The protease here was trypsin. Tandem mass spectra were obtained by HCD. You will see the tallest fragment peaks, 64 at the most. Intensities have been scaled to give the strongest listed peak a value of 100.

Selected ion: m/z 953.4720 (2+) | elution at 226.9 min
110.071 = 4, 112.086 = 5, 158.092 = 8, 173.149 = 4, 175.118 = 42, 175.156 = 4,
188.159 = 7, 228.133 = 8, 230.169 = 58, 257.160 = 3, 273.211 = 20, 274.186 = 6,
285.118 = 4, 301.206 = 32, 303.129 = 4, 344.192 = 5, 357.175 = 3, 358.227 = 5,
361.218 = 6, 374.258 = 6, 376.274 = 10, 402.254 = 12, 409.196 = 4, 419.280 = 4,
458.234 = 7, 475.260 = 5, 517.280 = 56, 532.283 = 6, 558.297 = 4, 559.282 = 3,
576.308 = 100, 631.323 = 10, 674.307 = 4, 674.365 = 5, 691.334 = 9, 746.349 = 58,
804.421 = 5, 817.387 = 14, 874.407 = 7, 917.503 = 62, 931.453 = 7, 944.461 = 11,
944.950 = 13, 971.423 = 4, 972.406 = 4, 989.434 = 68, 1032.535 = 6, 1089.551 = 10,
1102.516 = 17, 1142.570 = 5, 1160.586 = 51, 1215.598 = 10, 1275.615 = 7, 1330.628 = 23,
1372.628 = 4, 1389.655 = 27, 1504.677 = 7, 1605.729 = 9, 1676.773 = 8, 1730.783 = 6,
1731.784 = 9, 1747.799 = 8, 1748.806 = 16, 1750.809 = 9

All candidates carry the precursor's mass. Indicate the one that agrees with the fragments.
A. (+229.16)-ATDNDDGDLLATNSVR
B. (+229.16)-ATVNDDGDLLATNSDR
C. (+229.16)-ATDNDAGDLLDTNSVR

The answer is C, (+229.16)-ATDNDAGDLLDTNSVR. b and y ions matched: 16 for A, 5 for B and 26 for C.

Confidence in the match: confident
Ion assignments:
| m/z | ion |
|---|---|
| 576.31 | y5 |
| 989.43 | b8 |
| 917.50 | y8 |
| 746.35 | b5 |
| 230.17 | tag ion |
| 517.28 | b3 |
| 1160.59 | y11 |
| 175.12 | y1 |
| 301.21 | b1 |
| 1389.66 | y13 |
| 1330.63 | b11 |
| 273.21 | a1 |
| 1102.52 | b9 |
| 817.39 | b6 |
| 944.95 | prec-NH3++ |
| 402.25 | b2 |
| 944.46 | prec-H2O++ |
| 631.32 | b4 |
| 1215.60 | b10 |
| 1089.55 | y10 |
| 691.33 | y6 |
| 1605.73 | y15 |
| 158.09 | y1-NH3 |
| 1275.62 | y12 |
| 458.23 | y4-NH3 |
| 1504.68 | y14 |
| 874.41 | b7 |
| 274.19 | y2 |
| 361.22 | y3 |
| 1032.54 | y9 |
| 374.26 | a2 |
| 804.42 | y7 |
| 344.19 | y3-NH3 |
| 475.26 | y4 |
| 1142.57 | y11-H2O |
| 112.09 | Imm-R-NH3 |
| 285.12 | TNS-H2O internal |
| 1372.63 | y13-NH3 |
| 558.30 | y5-H2O |
| 674.31 | y6-NH3 |
| 972.41 | b8-NH3 |
| 971.42 | b8-H2O |
| 303.13 | TNS internal |
| 257.16 | y2-NH3 |
| 559.28 | y5-NH3 |
| 357.18 | AGDL internal |